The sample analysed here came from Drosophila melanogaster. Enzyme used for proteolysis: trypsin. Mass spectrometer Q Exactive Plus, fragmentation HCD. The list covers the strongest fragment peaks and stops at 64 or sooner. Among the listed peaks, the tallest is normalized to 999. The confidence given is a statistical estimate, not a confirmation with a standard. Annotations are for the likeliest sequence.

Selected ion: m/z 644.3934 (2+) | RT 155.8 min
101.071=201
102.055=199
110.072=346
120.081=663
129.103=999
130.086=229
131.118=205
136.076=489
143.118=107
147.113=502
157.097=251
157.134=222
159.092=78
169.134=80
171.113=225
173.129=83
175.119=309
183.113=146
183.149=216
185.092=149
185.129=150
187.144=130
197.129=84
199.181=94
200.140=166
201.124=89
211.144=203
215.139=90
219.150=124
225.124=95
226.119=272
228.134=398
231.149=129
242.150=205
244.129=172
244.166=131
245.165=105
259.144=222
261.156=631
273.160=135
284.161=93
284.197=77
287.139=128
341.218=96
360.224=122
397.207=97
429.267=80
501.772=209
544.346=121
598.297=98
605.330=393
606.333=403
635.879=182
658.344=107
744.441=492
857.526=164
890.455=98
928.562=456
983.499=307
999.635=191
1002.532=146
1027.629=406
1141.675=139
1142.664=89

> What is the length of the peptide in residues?
Length: 11 residues.

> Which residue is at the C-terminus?
Lysine, symbol K.

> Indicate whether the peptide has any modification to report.
Modifications to report: none.

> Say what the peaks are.
147.113 y1, 261.156 y2, 360.224 y3, 544.346 y5, 744.441 b6, 857.526 b7, 429.267 b7^2+, 928.562 b8, 1027.629 b9, 1141.675 b10, 129.103 y1-H2O, 130.086 y1-NH3, 244.129 y2-NH3, 999.635 a9, 635.879 prec-NH3^2+, 284.197 int. IAV, 120.081 immonium F

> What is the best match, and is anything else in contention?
{"RIVLFDIAVNK": "near certain, 99%"}